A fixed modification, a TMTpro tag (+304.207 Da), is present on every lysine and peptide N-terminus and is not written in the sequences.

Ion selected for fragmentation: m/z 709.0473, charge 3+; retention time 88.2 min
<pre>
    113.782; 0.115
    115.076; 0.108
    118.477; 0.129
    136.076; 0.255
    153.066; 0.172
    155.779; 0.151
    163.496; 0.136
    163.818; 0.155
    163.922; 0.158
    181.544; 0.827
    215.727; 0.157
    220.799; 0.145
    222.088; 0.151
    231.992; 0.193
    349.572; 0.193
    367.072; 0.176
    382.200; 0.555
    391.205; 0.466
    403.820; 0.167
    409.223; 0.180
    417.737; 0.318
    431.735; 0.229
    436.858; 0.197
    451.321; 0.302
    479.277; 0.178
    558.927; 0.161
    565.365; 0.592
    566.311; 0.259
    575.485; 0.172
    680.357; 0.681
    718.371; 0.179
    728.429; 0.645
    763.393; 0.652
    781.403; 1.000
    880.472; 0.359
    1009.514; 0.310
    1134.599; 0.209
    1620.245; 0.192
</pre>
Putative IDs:
1. SSSNTVESTSLYNK, 0.99
PTMs: only the fixed ones; Error: +0.2 ppm; Explained intensity: 47%; Backbone bonds with an ion: 9 of 13; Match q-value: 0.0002; Protein's organism: Mus musculus; Observed mass: 2124.120 Da
Peaks accounted for:
<pre>
    113.782; 0.115 "?"
    115.076; 0.108 "?"
    118.477; 0.129 "?"
    136.076; 0.255 "imm(Y)"
    153.066; 0.172 "?"
    155.779; 0.151 "?"
    163.496; 0.136 "?"
    163.818; 0.155 "?"
    163.922; 0.158 "?"
    181.544; 0.827 "?"
    215.727; 0.157 "?"
    220.799; 0.145 "?"
    222.088; 0.151 "?"
    231.992; 0.193 "?"
    349.572; 0.193 "?"
    367.072; 0.176 "?"
    382.200; 0.555 "?"
    391.205; 0.466 "?"
    403.820; 0.167 "?"
    409.223; 0.180 "?"
    417.737; 0.318 "?"
    431.735; 0.229 "?"
    436.858; 0.197 "?"
    451.321; 0.302 "y1"
    479.277; 0.178 "b2"
    558.927; 0.161 "?"
    565.365; 0.592 "y2"
    566.311; 0.259 "b3"
    575.485; 0.172 "?"
    680.357; 0.681 "b4"
    718.371; 0.179 "?"
    728.429; 0.645 "y3"
    763.393; 0.652 "b5-H2O"
    781.403; 1.000 "b5"
    880.472; 0.359 "b6"
    1009.514; 0.310 "b7"
    1134.599; 0.209 "?"
    1620.245; 0.192 "?"
</pre>

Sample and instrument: The sample analysed here came from Mus musculus. The study asks whether chronic fluoxetine treatment in young adulthood changes the synaptic proteome of the cerebral cortex in the Ts65Dn Down syndrome mouse model compared with euploid littermates. Male trisomic and euploid mice received fluoxetine or water from 28 to 88 days of age (4 per group), and synaptic fractions were compared by multiplexed quantitative proteomics. Digestion of the proteins employed trypsin. What were the spectra measured on? Orbitrap Fusion.